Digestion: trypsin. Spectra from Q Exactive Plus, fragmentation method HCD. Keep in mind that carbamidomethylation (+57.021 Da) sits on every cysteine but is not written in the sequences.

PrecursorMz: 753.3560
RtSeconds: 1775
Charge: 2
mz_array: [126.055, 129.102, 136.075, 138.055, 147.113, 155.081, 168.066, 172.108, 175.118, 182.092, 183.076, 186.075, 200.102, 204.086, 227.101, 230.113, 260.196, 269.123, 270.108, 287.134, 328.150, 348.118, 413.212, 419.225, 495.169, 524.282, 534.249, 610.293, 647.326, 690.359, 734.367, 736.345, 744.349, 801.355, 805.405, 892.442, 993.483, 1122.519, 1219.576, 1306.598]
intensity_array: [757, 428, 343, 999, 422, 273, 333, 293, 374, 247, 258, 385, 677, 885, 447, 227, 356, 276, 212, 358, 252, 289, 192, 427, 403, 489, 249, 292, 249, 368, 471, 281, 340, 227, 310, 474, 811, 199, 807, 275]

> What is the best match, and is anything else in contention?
{"QASPETSASLDGSQK": "99%"}

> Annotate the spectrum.
y1-H2O (129.102), y1 (147.113), a2 (172.108), b2-H2O (182.092), b2-NH3 (183.076), b2 (200.102), internal PE (227.101), b3-H2O (269.123), b3-NH3 (270.108), b3 (287.134), internal PET (328.150), y4 (419.225), y5 (534.249), y12 2+ (610.293), y7 (734.367), precursor-H2O 2+ (744.349), y8 (805.405), y9 (892.442), y10 (993.483), y11 (1122.519), y12 (1219.576), y13 (1306.598)

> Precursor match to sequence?
The deviation from the calculated m/z of 753.3575 is -2.0 ppm.

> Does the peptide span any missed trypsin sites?
None present.

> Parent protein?
Golgb1 protein (Golgb1, B2RWW2), residues 2987 to 3001.